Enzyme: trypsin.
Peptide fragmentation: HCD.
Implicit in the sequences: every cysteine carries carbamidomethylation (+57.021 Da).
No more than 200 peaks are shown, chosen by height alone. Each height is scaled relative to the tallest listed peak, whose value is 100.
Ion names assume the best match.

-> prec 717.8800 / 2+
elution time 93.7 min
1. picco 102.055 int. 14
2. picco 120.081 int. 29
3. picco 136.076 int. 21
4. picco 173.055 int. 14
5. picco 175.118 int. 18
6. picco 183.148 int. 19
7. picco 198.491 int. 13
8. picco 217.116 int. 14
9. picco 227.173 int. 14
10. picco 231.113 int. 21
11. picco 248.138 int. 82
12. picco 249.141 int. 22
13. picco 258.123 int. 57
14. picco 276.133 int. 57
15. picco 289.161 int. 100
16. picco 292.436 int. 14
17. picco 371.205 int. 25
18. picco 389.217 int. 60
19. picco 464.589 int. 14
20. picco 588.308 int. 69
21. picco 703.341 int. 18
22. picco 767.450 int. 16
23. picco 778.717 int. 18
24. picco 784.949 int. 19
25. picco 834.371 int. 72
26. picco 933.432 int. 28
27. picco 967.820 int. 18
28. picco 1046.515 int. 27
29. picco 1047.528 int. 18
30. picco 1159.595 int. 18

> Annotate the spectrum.
175.118 (y1 +R), 289.161 (y2 +N), 588.308 (y5 +ALD), 703.341 (y6 +N[Deamidated]), 834.371 (y7 +M), 933.432 (y8 +V), 1046.515 (y9 +L), 1159.595 (y10 +I), 276.133 (b2 +QF), 389.217 (b3 +I), 258.123 (b2-H2O), 371.205 (b3-H2O), 248.138 (a2), 227.173 (int IL), 231.113 (int VM), 120.081 (F immonium), 249.141 (a2+i)

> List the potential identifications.
1. QFILVMN[Deamidated]ALDNR (0.90)

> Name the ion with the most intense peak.
The peak at m/z 289.161 comes from y2, that is, the last 2 residues (NR), charge 1+.

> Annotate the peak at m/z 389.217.
The m/z 389.217 peak is b3, meaning the first 3 residues (QFI), charge 1+.

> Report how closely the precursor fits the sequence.
The mass error is +8.2 ppm, as the calculated m/z is 717.8741.